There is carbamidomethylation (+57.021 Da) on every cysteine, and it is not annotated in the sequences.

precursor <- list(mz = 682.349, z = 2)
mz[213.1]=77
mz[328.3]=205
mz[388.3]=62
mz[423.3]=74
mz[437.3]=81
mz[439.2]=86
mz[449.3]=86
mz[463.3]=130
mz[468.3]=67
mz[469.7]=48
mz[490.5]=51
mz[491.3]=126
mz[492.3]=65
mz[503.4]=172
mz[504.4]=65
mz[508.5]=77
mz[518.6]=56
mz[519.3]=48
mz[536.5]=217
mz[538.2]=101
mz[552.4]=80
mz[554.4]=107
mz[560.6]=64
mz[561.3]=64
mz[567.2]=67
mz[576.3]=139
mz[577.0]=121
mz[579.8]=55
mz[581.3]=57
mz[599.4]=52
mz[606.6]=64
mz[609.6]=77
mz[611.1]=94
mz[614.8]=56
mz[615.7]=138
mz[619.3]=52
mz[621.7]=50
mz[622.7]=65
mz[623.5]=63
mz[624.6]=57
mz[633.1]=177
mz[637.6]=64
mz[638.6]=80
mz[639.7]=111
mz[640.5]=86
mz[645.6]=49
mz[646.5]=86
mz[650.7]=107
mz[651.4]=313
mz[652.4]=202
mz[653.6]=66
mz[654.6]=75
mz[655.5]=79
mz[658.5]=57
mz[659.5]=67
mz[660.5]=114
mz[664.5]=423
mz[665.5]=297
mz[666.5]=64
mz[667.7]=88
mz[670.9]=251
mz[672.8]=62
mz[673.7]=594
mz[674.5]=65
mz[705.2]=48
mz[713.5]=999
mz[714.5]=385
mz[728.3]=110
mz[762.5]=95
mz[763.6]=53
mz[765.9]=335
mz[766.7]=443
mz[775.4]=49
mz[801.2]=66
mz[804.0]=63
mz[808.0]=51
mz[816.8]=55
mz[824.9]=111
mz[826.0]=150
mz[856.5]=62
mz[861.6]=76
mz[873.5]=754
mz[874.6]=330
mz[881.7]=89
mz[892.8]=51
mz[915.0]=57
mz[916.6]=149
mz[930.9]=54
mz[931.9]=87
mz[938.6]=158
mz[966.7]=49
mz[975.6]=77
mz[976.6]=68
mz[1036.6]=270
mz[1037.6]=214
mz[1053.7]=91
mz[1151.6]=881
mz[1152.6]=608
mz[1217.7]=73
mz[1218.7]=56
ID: VIDYCPIDQIK
Chance of being right: 99%
Mods: only the fixed ones | Observed mass: 1362.683 Da
Labelled peaks: 328.3 b3; 388.3 y3; 437.3 y7^2; 463.3 a4; 491.3 b4; 503.4 y4; 504.4 y4 M+1; 576.3 y9^2; 633.1 y10^2; 651.4 b5; 673.7 precursor-18^2; 713.5 y6; 714.5 y6 M+1; 856.5 y7-17; 861.6 b7; 873.5 y7; 874.6 y7 M+1; 976.6 b8; 1036.6 y8; 1037.6 y8 M+1; 1151.6 y9; 1152.6 y9 M+1; 1217.7 b10; 1218.7 b10 M+1

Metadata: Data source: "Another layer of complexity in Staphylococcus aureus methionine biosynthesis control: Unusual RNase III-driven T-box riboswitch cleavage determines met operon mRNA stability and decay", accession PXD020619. The material is from Staphylococcus aureus subsp. aureus str. Newman. Digestion protease: trypsin. Note that fragmentation was by CID. Expect fragment mass errors of up to 0.5 m/z.